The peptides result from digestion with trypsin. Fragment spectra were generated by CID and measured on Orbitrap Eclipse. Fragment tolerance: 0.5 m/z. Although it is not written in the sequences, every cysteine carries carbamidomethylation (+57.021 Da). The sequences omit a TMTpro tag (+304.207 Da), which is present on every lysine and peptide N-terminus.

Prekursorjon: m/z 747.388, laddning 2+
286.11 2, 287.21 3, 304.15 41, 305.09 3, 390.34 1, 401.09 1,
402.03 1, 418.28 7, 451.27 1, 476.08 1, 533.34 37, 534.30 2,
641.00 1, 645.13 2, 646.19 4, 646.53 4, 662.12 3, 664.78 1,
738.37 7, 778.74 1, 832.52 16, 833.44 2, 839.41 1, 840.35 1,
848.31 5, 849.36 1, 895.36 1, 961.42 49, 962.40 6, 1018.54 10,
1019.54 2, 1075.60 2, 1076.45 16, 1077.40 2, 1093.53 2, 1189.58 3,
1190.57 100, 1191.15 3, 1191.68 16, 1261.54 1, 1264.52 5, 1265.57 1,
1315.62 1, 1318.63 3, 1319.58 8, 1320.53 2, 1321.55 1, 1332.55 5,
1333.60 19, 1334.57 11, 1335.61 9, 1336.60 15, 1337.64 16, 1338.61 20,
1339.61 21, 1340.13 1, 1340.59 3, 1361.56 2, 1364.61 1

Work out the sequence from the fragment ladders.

Precursor m/z 747.388 at 2+ works out to 1492.761 Da neutral mass.

For the y series, read from the C-terminus and start from water plus a proton (19.018):
y2 304.15: +285.13 = a gap, perhaps E + R, or V + W
y ion 662.12: +357.97 = a stretch that the mass alone does not identify
y ion 848.31: +186.19 = W
y ion 961.42: +113.11 = L/I
y ion 1076.45: +115.03 = D
Taking the last y ion from MH+ leaves 417.32 = L/I with the terminal +304.21

Stepping through the b ions from the N-terminus, beginning from a proton (1.007):
b1 418.28: +417.27 = L/I with the terminal +304.21
b2 533.34: +115.06 = D
b3 646.53: +113.19 = L/I
b4 832.52: +185.99 = W
b5 1018.54: +186.02 = W
b6 1075.60: +57.06 = G
b7 1190.57: +114.97 = D
b8 1319.58: +129.01 = E
Beyond the last b ion, up to the whole peptide (MH+, less water): 156.18 = R

Spectrum assigned to LDLWWGDER (calc. 1492.764 Da). Telling L from I takes more than these masses.

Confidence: high
Interpreted peaks:
m/z 287.21: y2-17
m/z 304.15: y2
m/z 418.28: b1
m/z 533.34: b2
m/z 534.30: b2 isotope
m/z 646.53: b3
m/z 662.12: y5
m/z 738.37: precursor-18^2
m/z 832.52: b4
m/z 833.44: b4 isotope
m/z 848.31: y6
m/z 849.36: y6 isotope
m/z 961.42: y7
m/z 962.40: y7 isotope
m/z 1018.54: b5
m/z 1019.54: b5 isotope
m/z 1075.60: b6
m/z 1076.45: y8
m/z 1077.40: y8 isotope
m/z 1190.57: b7
m/z 1319.58: b8
m/z 1320.53: b8 isotope